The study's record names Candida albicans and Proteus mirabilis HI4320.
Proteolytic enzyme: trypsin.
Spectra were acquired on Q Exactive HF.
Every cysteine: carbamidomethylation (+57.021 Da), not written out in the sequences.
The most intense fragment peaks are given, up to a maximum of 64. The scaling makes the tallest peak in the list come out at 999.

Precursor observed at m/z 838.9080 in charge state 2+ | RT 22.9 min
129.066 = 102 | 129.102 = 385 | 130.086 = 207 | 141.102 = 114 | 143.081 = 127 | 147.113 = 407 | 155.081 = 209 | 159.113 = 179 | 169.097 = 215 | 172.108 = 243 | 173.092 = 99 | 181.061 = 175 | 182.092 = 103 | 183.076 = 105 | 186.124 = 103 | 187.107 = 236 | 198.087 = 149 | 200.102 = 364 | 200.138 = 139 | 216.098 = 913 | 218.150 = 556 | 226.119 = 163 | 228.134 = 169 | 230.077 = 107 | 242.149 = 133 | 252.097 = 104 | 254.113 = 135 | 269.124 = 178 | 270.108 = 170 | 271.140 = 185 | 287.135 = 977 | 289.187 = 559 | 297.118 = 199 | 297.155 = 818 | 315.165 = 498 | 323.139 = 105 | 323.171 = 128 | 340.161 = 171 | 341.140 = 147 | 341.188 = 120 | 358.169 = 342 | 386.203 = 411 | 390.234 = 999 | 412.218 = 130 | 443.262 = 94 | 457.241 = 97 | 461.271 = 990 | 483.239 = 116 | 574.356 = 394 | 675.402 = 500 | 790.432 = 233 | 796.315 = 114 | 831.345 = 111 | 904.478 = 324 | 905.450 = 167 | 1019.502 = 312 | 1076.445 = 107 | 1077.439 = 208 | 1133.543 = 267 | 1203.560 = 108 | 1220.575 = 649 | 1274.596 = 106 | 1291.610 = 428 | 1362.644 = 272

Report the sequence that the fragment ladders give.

The precursor has m/z 838.9080 and charge 2+, which gives a neutral mass of 1675.801 Da.

y series read C-terminus first; origin at water plus a proton (19.018):
y1 147.113: +128.095 = K
y2 218.150: +71.037 = A
y3 289.187: +71.037 = A
y4 390.234: +101.047 = T
y5 461.271: +71.037 = A
y6 574.356: +113.085 = L/I
y7 675.402: +101.046 = T
y8 790.432: +115.030 = D
y9 904.478: +114.046 = N
y10 1019.502: +115.024 = D
y11 1133.543: +114.041 = N
y12 1220.575: +87.032 = S
y13 1291.610: +71.035 = A
y14 1362.644: +71.034 = A
MH+ - last y ion: 314.16 = possibly K + W (order not shown)

The b-ion series, read from the N-terminus, with a start of 1.007 (one proton):
b2 187.107: +186.100 = possibly S + V (order not shown)
b3 315.165: +128.058 = Q
b4 386.203: +71.038 = A
b5 457.241: +71.038 = A

These singly charged ions give only part of the sequence: <186.100>QAASNDNDTLATAAK. I and L are not distinguished.

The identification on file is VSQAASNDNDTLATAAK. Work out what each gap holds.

- VS: calculated 186.100, observed 186.100
Calculated mass 1675.801 Da; observed 1675.801 Da.

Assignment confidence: 99%
Ions assigned: y4 (390.234), y5 (461.271), int. SQA (287.135), int. SQ (216.098), b3-H2O (297.155), y12 (1220.575), y3 (289.187), y2 (218.150), y7 (675.402), b3 (315.165), y13 (1291.610), b4 (386.203), y1 (147.113), y6 (574.356), y1-H2O (129.102), int. QA (200.102), int. SQAA (358.169), y9 (904.478), y10 (1019.502), y14 (1362.644), y11 (1133.543), int. QA-CO (172.108), b2 (187.107), y8 (790.432), b2-H2O (169.097), int. AT-H2O (155.081), y1-NH3 (130.086), int. QAA (271.140), a2 (159.113), int. SQA-H2O (269.124), int. SQ-H2O (198.087), y2-H2O (200.138), int. AA (143.081), int. ND (230.077), y13-NH3 (1274.596), int. AT (173.092), b5 (457.241), y5-H2O (443.262)